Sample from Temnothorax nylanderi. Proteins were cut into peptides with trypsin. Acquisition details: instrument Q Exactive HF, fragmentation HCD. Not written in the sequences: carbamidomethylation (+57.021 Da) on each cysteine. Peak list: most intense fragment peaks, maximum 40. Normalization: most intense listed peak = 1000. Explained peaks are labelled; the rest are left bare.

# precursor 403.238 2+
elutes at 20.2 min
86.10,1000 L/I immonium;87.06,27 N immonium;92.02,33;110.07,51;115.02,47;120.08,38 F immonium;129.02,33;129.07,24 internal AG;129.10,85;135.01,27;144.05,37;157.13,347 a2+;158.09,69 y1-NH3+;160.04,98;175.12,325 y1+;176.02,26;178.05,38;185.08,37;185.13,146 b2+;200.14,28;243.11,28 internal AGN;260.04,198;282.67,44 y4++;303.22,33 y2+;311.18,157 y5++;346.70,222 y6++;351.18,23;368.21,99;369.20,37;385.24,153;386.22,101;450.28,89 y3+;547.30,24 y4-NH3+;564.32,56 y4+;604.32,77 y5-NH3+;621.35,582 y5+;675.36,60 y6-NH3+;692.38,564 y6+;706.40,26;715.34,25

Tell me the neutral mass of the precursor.
Subtract 1.00728 from the m/z and multiply the result by 2: 804.461 Da.

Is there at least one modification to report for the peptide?
The answer is no.

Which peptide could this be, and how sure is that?
1. LAGNFKR (firm, 99%)

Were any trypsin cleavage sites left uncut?
1 missed: after K6.

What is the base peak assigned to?
m/z 86.10 is assigned as L/I immonium, that is, the immonium ion of leucine or isoleucine.